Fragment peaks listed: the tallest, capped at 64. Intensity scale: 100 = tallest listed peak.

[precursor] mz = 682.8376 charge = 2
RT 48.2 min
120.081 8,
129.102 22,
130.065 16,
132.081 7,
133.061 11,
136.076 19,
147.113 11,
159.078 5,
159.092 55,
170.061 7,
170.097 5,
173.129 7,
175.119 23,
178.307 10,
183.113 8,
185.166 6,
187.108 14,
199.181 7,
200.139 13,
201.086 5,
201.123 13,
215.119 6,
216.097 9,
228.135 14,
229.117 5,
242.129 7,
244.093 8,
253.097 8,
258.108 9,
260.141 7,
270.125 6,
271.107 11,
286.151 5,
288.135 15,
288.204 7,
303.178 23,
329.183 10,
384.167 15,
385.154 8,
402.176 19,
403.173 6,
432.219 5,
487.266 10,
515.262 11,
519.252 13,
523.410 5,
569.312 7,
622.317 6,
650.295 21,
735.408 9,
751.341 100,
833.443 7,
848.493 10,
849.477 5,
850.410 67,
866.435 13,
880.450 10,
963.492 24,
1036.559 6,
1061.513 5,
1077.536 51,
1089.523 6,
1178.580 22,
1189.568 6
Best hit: WTNLVTMSEQR - very high
PTMs: none; Explained intensity: 65%; Backbone bonds with an ion: 10 of 10; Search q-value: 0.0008; Precursor neutral mass: 1363.661 Da; Order taken from the database: none
Peak labels:
159.092	Imm-W
173.129	internal VT-CO
175.119	y(1)
183.113	internal VT-H2O
200.139	internal NL-CO
201.123	internal VT
216.097	internal TN
228.135	internal NL
258.108	internal EQ
260.141	a(2)
270.125	b(2)-H2O
286.151	y(2)-NH3
288.135	b(2)
303.178	y(2)
329.183	internal TNL
384.167	b(3)-H2O
385.154	b(3)-NH3
402.176	b(3)
432.219	y(3)
487.266	a(4)
515.262	b(4)
519.252	y(4)
650.295	y(5)
751.341	y(6)
850.410	y(7)
963.492	y(8)
1077.536	y(9)
1178.580	y(10)

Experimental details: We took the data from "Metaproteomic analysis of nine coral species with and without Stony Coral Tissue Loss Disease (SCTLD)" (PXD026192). Experimental condition: organism: Diploria labyrinthiformis; material: coral nubbin (tissue with skeleton). Peptides were generated by digestion with trypsin. These spectra were measured on Orbitrap Fusion Lumos.